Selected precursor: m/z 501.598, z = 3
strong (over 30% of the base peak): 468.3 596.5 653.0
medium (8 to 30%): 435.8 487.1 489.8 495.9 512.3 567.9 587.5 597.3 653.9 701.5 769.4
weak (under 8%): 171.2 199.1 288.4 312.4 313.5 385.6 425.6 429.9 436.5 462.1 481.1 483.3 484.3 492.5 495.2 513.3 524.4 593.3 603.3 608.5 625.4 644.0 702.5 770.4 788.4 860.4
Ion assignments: {"288.4": "y2 +LR", "512.3": "y4 +SH", "625.4": "y5 +L", "769.4": "y7 +GS", "524.4": "y9++ +FM", "567.9": "y10++ +S", "596.5": "y11++ +G", "653.0": "y12++ +I", "435.8": "y12+++", "701.5": "y13++ +P", "468.3": "y13+++", "199.1": "b2 +TP", "603.3": "b6", "495.2": "y4-NH3", "587.5": "y11-H2O++", "860.4": "b9-H2O", "487.1": "b10-H2O++", "171.2": "a2", "495.9": "parent-H2O+++", "513.3": "y4 13C", "770.4": "y7 13C"}
Sequences that fit:
#1 TPIGSFMGSLSHLR	99%
Mods: none | Molecular formula: C66H107N19O19S | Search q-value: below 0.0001 | Source protein: Uncharacterized protein (BEMITA_LOCUS13240, A0A9P0AI06) | Species: Bemisia tabaci | Neutral mass: 1501.772 Da | Residues the ladder does not order: G8-S9, S11-H12, L13-R14

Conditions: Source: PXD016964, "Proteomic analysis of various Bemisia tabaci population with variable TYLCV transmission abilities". Sample organism: Bemisia tabaci. Conditions of this sample: material: whole adult insects; medium: cotton seedlings. Digestion: trypsin. The data come from LTQ Orbitrap Velos. The fragment scans are low resolution (about ±0.5 m/z).